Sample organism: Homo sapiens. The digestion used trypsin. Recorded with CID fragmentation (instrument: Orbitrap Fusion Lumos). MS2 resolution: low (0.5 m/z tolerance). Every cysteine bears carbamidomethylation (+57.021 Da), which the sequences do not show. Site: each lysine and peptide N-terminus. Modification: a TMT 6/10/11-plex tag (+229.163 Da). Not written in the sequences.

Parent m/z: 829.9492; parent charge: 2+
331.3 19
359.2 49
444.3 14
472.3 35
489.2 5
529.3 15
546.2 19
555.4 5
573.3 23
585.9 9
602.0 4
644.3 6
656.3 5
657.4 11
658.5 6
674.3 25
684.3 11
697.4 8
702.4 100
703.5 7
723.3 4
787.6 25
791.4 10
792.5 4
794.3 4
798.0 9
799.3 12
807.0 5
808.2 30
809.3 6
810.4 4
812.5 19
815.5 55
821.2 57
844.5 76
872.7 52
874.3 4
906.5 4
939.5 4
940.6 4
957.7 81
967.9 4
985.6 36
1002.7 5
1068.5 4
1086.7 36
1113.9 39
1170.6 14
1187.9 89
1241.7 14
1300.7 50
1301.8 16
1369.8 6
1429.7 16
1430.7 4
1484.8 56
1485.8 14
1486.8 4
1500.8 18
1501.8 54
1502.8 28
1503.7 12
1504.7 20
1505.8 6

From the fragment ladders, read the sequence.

Neutral mass 1657.884 Da (precursor m/z 829.9492, 2+).

From the C-terminus, the y series, with water plus one proton (19.018) as its origin:
y? 489.2: +470.2 = perhaps K(+229.16) + L/I (order unknown)
y? 546.2: +57.0 = G
y? 674.3: +128.1 = Q
y? 844.5: +170.2 = perhaps A + V, or G + L/I (order unknown)
y? 957.7: +113.2 = L/I
y? 1086.7: +129.0 = E
y? 1187.9: +101.2 = T
y? 1300.7: +112.8 = L/I
Taking the last y ion from MH+ leaves 358.2 = E with the terminal +229.16

From a start of one proton (1.007), the b ions read from the N-terminal end:
b1 359.2: +358.2 = E with the terminal +229.16
b2 472.3: +113.1 = L/I
b3 573.3: +101.0 = T
b4 702.4: +129.1 = E
b5 815.5: +113.1 = L/I
b6 872.7: +57.2 = G
b7 985.6: +112.9 = L/I
b8 1113.9: +128.3 = Q
b? 1241.7: +127.8 = perhaps Q, or A + G (order unknown)
b? 1369.8: +128.1 = Q
b? 1484.8: +115.0 = D
MH+ minus water minus the last b ion: 156.1 = R

The complement of y 489.2 lies 71.0 from b 1241.7: A

For the matched peptide, EITEIGLQGAQDR, the calculated mass is 1657.884 Da. These steps cannot tell L from I.

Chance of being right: 0.99
What each peak is: 331.3 [a1] | 359.2 [b1] | 444.3 [a2] | 472.3 [b2] | 489.2 [y4] | 529.3 [y5-NH3] | 546.2 [y5] | 555.4 [b3-H2O] | 573.3 [b3] | 656.3 [y6-H2O] | 657.4 [y6-NH3] | 658.5 [y6-NH3 13C] | 674.3 [y6] | 684.3 [b4-H2O] | 702.4 [b4] | 703.5 [b4 13C] | 787.6 [y7 or a5] | 815.5 [b5] | 821.2 [p-H2O++] | 844.5 [y8] | 872.7 [b6] | 939.5 [y9-H2O] | 940.6 [y9-NH3] | 957.7 [y9] | 985.6 [b7] | 1068.5 [y10-H2O] | 1086.7 [y10] | 1113.9 [b8] | 1170.6 [b9 or y11-NH3] | 1187.9 [y11] | 1241.7 [b10] | 1300.7 [y12] | 1301.8 [y12 13C] | 1369.8 [b11] | 1484.8 [b12] | 1485.8 [b12 13C]